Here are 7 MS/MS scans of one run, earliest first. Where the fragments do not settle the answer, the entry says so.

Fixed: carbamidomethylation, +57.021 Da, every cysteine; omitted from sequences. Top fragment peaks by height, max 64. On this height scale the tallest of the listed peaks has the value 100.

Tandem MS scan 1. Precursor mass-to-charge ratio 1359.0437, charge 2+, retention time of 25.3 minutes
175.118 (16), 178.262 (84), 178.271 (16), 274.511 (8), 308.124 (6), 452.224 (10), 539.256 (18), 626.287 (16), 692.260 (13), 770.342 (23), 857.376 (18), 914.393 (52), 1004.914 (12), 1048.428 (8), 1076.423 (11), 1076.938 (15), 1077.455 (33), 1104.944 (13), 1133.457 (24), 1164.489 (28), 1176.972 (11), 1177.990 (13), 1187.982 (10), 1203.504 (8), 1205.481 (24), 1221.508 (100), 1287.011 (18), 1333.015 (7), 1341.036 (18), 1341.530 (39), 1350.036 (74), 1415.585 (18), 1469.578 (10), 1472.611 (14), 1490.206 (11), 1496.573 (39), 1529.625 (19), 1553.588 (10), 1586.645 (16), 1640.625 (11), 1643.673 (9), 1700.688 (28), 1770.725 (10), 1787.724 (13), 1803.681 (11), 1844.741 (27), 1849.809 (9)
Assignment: GSYGSGGGSYGSGGGGGGHGSYGSGSSSGGYR - 0.99
Modifications: none
Chemical formula: C109H153N37O46
Calculated mass: 2716.0770 Da
Precursor mass error: -1.5 ppm
Cleavages seen: 23 of 31
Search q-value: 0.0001
What each peak is: 1221.508 -> y13 | 1350.036 -> precursor-H2O++ | 914.393 -> y10 | 1496.573 -> b19 | 1077.455 -> y11 | 1700.688 -> y20 | 1164.489 -> y12 | 1844.741 -> y22 | 1205.481 -> y29++ | 770.342 -> y8 | 1529.625 -> y17 | 1415.585 -> y15 | 1287.011 -> y30++ | 539.256 -> y5 | 857.376 -> y9 | 1586.645 -> y18 | 175.118 -> y1 | 626.287 -> y6 | 1472.611 -> y16 | 1104.944 -> y26++ | 1787.724 -> y21 | 692.260 -> b9-H2O | 1803.681 -> b22 | 1640.625 -> b21 | 1076.423 -> y25++ | 1176.972 -> y28++ | 452.224 -> y4 | 1553.588 -> b20 | 1643.673 -> y19 | 1203.504 -> y13-H2O | 308.124 -> b3

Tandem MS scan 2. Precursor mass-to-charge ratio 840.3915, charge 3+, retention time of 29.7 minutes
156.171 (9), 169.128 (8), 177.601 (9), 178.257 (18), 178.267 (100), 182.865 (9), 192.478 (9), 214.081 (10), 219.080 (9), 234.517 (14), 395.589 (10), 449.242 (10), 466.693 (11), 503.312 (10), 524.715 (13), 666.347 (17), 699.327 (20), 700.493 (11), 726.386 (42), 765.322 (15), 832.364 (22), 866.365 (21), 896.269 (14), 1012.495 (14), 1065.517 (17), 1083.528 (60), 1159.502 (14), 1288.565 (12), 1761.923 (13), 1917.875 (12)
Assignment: KPAEQVEETAPTEATATKEEEGSS - 0.60; or none of these - 0.40
What each peak is: 1083.528 -> b10 | 866.365 -> y8 | 1065.517 -> b10-H2O | 765.322 -> y7 | 1012.495 -> b9

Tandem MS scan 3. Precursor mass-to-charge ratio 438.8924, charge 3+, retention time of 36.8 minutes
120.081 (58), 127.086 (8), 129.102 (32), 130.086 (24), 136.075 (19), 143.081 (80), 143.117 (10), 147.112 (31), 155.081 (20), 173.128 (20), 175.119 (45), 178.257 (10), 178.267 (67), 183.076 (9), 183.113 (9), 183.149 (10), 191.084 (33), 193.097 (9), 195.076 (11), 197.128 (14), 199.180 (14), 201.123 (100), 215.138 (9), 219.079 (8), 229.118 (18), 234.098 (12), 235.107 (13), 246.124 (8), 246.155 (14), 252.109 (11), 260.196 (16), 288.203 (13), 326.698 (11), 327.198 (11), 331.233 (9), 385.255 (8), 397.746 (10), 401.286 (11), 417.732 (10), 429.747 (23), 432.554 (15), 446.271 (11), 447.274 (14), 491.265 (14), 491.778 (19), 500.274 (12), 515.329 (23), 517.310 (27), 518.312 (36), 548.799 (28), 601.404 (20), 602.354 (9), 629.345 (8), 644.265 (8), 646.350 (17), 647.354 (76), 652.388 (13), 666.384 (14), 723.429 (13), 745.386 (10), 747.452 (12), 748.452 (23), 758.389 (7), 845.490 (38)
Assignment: QADFEAHNILR picked at isotope +1 - 0.90
Modifications: none
Chemical formula: C57H88N18O18
Calculated mass: 1312.6524 Da
Cleavages seen: 7 of 10
What each peak is: 120.081 -> Imm-F | 175.119 -> y1 | 515.329 -> y4 | 432.554 -> precursor-H2O+++ | 491.265 -> y8-H2O++ | 723.429 -> y6 | 652.388 -> y5 | 288.203 -> y2 | 500.274 -> y8++ | 327.198 -> y5++ iso1 | 326.698 -> y5++ | 401.286 -> y3 | 417.732 -> y7-H2O++ | 183.076 -> b2-NH3 | 644.265 -> b6-H2O

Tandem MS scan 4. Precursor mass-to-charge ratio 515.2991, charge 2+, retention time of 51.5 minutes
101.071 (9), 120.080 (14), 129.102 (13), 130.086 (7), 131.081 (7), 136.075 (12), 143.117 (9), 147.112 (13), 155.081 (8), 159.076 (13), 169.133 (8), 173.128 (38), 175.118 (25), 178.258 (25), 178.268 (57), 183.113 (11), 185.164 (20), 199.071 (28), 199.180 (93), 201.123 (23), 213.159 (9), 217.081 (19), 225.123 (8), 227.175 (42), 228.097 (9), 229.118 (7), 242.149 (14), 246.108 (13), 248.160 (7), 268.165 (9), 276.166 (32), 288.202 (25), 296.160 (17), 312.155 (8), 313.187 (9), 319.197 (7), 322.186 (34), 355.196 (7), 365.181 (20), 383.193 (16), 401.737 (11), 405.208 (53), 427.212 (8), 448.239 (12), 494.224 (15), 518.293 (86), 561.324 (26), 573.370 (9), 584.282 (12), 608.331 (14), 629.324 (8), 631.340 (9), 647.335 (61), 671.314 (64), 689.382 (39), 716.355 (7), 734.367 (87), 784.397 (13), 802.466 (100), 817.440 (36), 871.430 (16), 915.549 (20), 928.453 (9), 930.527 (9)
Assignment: VLDELTLAR - 0.60; or none of these - 0.40
What each peak is: 817.440 -> y7 | 175.118 -> y1 | 185.164 -> a2 | 213.159 -> b2 | 930.527 -> y8 | 573.370 -> y5
Likely co-fragmented peptide: LLLQLEATK, charge 2, m/z 514.82; its peaks: 147.112 -> y1 | 227.175 -> b2 | 248.160 -> y2 | 319.197 -> y3 | 448.239 -> y4 | 561.324 -> y5 | 689.382 -> y6 | 802.466 -> y7 | 915.549 -> y8

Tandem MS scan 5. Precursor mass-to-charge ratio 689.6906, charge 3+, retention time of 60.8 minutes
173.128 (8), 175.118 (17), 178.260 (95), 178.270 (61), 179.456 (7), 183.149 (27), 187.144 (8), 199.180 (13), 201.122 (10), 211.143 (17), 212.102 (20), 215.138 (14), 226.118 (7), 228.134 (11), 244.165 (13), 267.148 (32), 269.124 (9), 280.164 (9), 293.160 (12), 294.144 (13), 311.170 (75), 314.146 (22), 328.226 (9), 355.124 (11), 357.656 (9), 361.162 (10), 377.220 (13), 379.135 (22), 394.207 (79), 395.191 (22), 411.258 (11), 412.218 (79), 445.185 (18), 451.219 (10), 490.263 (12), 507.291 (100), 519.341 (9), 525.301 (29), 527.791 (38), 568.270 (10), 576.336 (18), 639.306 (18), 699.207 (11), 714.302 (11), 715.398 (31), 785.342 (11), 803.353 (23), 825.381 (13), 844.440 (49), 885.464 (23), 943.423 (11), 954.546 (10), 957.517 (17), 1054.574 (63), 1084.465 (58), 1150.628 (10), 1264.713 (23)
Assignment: ATESGAQSAPLPIEGVDISPK - 0.90
Modifications: none
Chemical formula: C89H147N23O33
Calculated mass: 2066.0532 Da
Precursor mass error: -1.5 ppm
Cleavages seen: 6 of 20
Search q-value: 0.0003
What each peak is: 1054.574 -> y10 | 844.440 -> y8 | 527.791 -> y10++ | 715.398 -> y7 | 1264.713 -> y12 | 803.353 -> b9 | 957.517 -> y9 | 244.165 -> y2 | 785.342 -> b9-H2O | 714.302 -> b8-H2O | 1150.628 -> y11-NH3

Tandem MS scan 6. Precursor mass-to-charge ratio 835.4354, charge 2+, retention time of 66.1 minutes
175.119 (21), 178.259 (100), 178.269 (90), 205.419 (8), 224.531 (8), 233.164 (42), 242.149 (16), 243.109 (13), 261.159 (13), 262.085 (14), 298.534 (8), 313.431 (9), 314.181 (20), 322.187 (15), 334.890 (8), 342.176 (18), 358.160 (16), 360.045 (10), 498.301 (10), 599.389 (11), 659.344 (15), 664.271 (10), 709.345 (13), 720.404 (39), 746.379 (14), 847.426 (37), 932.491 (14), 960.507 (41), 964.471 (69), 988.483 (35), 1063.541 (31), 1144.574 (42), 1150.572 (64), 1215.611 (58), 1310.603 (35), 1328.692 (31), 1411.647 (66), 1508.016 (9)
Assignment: GANVIAGVWLEEAGQR - 0.90
Modifications: none
Chemical formula: C73H116N22O23
Calculated mass: 1668.8584 Da
Precursor mass error: -1.3 ppm
Cleavages seen: 6 of 15
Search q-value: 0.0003
What each peak is: 1215.611 -> y11 | 1144.574 -> y10 | 988.483 -> y8 | 1328.692 -> y12 | 175.119 -> y1 | 314.181 -> a4 | 342.176 -> b4 | 242.149 -> int. IAG | 243.109 -> b3
Likely co-fragmented peptide: FLTCSVEDGELVFR, charge 2, m/z 836.40; its peaks: 261.159 -> b2 | 322.187 -> y2 | 720.404 -> y6 | 964.471 -> y8 | 1063.541 -> y9 | 1150.572 -> y10 | 1310.603 -> y11 | 1411.647 -> y12

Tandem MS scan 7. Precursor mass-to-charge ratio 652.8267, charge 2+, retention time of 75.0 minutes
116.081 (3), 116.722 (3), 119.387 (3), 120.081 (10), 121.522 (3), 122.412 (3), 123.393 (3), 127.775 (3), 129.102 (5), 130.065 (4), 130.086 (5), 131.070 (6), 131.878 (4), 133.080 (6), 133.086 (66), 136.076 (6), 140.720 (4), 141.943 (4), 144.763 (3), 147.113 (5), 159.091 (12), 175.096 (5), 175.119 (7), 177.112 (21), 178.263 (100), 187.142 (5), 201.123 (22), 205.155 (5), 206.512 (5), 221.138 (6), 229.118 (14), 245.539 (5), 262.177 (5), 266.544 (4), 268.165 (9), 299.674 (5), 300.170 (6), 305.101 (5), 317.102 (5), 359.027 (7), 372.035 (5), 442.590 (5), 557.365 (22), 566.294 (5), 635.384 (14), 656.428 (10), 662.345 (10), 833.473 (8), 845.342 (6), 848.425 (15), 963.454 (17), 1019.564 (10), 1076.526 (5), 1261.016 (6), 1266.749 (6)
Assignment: DLIDWTDGITR - 0.99
Modifications: none
Chemical formula: C57H89N15O20
Calculated mass: 1303.6408 Da
Precursor mass error: -1.5 ppm
Cleavages seen: 5 of 10
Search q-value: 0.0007
What each peak is: 201.123 -> a2 | 963.454 -> y8 | 848.425 -> y7 | 229.118 -> b2 | 159.091 -> Imm-W | 662.345 -> y6 | 175.119 -> y1 | 1076.526 -> y9

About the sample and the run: The sample: organism: Papio (baboon). Cleaved with trypsin. Note that the data were acquired on Orbitrap Fusion Lumos with HCD fragmentation.